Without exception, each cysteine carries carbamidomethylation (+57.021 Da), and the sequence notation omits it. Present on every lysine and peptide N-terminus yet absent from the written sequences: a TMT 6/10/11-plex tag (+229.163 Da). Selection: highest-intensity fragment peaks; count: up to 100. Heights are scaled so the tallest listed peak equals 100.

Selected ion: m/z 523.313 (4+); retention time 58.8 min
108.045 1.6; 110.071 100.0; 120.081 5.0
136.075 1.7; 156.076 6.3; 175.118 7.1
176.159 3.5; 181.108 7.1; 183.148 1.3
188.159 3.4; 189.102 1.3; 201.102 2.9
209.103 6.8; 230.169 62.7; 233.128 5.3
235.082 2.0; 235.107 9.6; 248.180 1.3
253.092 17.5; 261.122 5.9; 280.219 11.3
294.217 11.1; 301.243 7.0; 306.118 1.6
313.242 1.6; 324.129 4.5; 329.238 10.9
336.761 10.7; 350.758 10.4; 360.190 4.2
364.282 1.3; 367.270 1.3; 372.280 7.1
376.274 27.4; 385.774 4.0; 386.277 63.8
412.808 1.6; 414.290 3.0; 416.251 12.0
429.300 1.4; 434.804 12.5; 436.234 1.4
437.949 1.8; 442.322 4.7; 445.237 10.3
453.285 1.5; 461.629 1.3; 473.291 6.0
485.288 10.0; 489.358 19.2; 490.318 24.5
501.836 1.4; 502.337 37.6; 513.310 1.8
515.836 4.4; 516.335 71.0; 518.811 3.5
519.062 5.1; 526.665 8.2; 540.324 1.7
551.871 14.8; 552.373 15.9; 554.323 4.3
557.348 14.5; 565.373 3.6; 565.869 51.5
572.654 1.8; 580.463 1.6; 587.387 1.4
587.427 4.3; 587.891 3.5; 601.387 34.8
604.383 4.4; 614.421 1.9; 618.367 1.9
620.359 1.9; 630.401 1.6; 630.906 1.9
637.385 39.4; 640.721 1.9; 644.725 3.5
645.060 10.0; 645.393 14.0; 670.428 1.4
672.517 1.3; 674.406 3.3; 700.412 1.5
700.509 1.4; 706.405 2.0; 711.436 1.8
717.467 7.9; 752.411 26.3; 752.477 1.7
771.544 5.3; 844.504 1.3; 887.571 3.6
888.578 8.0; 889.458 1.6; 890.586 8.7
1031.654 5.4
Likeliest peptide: KIAPYVAHN(+0.98)FNK
Match probability: 0.99
Bonds covered: 11 of 11
Observed mass: 2089.223 Da
What each peak is: immonium H 110.071, immonium F 120.081, immonium Y 136.075, internal AH-CO 181.108, internal AH 209.103, tag ion 230.169, internal PY-CO 233.128, internal HN(+0.98) 253.092, internal PY 261.122, b1++ 294.217, internal AHN(+0.98) 324.129, b2++ 350.758, internal PYV 360.190, y1 376.274, b3++ 386.277, b4++ 434.804, y5++ 445.237, y2-NH3 473.291, b9+++ 485.288, y2 490.318, b5++ 516.335, precursor-H2O++++ 518.811, precursor-H2O++++ isotope 519.062, b6++ 565.869, b1 587.427, b7++ 601.387, y3-NH3 620.359, y3 637.385, a2 672.517, b2 700.509, y4 752.411, b3 771.544, b5 1031.654

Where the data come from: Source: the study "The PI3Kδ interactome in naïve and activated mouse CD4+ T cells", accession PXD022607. The sample under study is from Mus musculus. The sample: material: CD4+ T cell blasts; extract: streptavidin affinity purification; mixed: p110δ-AviTag vs control pull-down, unstimulated vs TCR-stimulated. The proteins had been digested by trypsin. Spectra were recorded on Q Exactive Plus using HCD fragmentation.